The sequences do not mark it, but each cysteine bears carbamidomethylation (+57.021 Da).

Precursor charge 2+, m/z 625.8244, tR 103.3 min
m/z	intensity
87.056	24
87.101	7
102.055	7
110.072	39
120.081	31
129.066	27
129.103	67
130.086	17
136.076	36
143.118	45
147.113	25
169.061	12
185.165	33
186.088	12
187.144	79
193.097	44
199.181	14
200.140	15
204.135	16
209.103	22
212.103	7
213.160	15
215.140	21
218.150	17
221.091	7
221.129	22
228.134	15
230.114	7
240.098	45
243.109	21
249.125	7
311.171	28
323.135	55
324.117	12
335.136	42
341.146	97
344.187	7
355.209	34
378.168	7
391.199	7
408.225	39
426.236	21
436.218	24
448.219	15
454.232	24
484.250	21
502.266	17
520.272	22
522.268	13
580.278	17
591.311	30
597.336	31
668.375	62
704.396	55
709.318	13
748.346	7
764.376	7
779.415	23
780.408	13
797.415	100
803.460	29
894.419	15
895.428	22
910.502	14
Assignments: 147.113: y1; 218.150: y2; 355.209: y3; 484.250: y4; 597.336: y5; 668.375: y6; 797.415: y7; 910.502: y8; 240.098: b2; 341.146: b3; 454.232: b4; 129.103: y1-H2O; 130.086: y1-NH3; 200.140: y2-H2O; 323.135: b3-H2O; 324.117: b3-NH3; 436.218: b4-H2O; 212.103: a2; 426.236: a4; 102.055: imm E; 110.072: imm H
Hits:
1. (pyro)-QQTIEALEHAK [firm]
Modified residues: cyclisation to pyroglutamate on the N-terminus | Formula: C54H87N15O19 | Precursor error: +3.2 ppm | Explained intensity: 44% | Cleavages seen: 9 of 10 | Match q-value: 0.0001 | Protein match: Translation initiation factor IF-2 (infB, P55972) | Observed mass: 1249.634 Da

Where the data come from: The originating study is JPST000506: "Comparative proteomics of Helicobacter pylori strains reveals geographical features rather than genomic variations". Sample details: organism: Helicobacter pylori. The proteins had been digested by trypsin.